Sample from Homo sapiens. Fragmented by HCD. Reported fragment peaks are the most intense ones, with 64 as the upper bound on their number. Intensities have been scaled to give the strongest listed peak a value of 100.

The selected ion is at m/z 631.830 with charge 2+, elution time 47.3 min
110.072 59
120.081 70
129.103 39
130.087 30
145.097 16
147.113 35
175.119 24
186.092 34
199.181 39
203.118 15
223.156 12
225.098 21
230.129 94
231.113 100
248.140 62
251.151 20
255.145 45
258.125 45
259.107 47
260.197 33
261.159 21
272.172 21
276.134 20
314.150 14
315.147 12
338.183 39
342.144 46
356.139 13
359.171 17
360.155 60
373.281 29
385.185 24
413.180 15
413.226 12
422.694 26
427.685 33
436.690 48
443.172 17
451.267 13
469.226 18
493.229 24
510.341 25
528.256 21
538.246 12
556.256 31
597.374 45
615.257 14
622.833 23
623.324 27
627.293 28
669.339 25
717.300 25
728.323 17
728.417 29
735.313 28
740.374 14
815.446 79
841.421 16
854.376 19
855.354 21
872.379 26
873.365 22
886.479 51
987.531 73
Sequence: QFTASMSHLLK
Certainty: 0.99
Lower-ranked matches: -
Chemical formula: C56H91N15O16S
Monoisotopic mass: 1261.6489 Da
Backbone bonds with an ion: 9 of 10
From protein: MTOR-associated protein MEAK7 (MEAK7, Q6P9B6)
Location: 90-100
Stretches of unproven order: Q1-F2
Peaks accounted for:
110.072 59 immonium H
120.081 70 immonium F
129.103 39 y1-H2O
130.087 30 y1-NH3
145.097 16 unknown
147.113 35 y1
175.119 24 unknown
186.092 34 unknown
199.181 39 unknown
203.118 15 unknown
223.156 12 int. HL-CO
225.098 21 int. SH
230.129 94 unknown
231.113 100 unknown
248.140 62 a2
251.151 20 int. HL
255.145 45 unknown
258.125 45 b2-H2O
259.107 47 b2-NH3
260.197 33 y2
261.159 21 unknown
272.172 21 unknown
276.134 20 b2
314.150 14 unknown
315.147 12 unknown
338.183 39 int. SHL
342.144 46 unknown
356.139 13 int. MSH
359.171 17 b3-H2O
360.155 60 b3-NH3
373.281 29 y3
385.185 24 unknown
413.180 15 unknown
413.226 12 unknown
422.694 26 unknown
427.685 33 unknown
436.690 48 b8-H2O^2
443.172 17 int. SMSH
451.267 13 int. SHLL
469.226 18 int. MSHL
493.229 24 b9-H2O^2
510.341 25 y4
528.256 21 unknown
538.246 12 unknown
556.256 31 unknown
597.374 45 y5
615.257 14 unknown
622.833 23 p-H2O^2
623.324 27 p-NH3^2
627.293 28 unknown
669.339 25 unknown
717.300 25 unknown
728.323 17 unknown
728.417 29 y6
735.313 28 b7-H2O
740.374 14 unknown
815.446 79 y7
841.421 16 unknown
854.376 19 unknown
855.354 21 unknown
872.379 26 b8-H2O
873.365 22 b8-NH3
886.479 51 y8
987.531 73 y9